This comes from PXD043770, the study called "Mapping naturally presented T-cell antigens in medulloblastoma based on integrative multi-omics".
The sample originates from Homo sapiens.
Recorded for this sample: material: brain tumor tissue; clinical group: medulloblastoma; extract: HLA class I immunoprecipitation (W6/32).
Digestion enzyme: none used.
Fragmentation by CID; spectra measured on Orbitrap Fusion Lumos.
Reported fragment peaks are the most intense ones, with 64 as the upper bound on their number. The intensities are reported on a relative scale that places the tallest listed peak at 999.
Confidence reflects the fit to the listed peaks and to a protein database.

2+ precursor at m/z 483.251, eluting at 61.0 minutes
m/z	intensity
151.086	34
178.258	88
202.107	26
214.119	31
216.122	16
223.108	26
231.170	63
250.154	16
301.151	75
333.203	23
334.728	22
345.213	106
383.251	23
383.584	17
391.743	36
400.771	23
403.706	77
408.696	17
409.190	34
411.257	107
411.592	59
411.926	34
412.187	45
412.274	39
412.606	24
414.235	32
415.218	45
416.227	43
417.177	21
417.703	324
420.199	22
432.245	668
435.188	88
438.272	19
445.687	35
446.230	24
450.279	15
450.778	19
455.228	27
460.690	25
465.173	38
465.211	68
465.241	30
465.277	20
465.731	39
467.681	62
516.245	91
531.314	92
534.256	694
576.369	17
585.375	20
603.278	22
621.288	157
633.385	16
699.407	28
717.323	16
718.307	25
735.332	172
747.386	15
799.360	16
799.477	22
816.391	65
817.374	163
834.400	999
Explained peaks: 231.170 is y_2 +VL, 345.213 is y_3 +N, 432.245 is y_4 +S, 531.314 is y_5 +V, 747.386 is y_7 +SE, 435.188 is b_4, 534.256 is b_5 +V, 621.288 is b_6 +S, 735.332 is b_7 +N, 834.400 is b_8 +V, 414.235 is y_4-18, 415.218 is y_4-17, 417.177 is b_4-18, 516.245 is b_5-18, 603.278 is b_6-18, 717.323 is b_7-18, 718.307 is b_7-17, 816.391 is b_8-18, 817.374 is b_8-17, 214.119 is internal NV, 301.151 is internal VSN
Proposed sequence: FASEVSNVL
Confidence in the match: 0.99
Alternative assignments: nothing close
Modified residues: none; Molecular formula: C43H68N10O15; From protein: Signal transducing adapter molecule 1 (STAM, Q92783); Position in protein: 89-97; Precursor neutral mass: 964.487 Da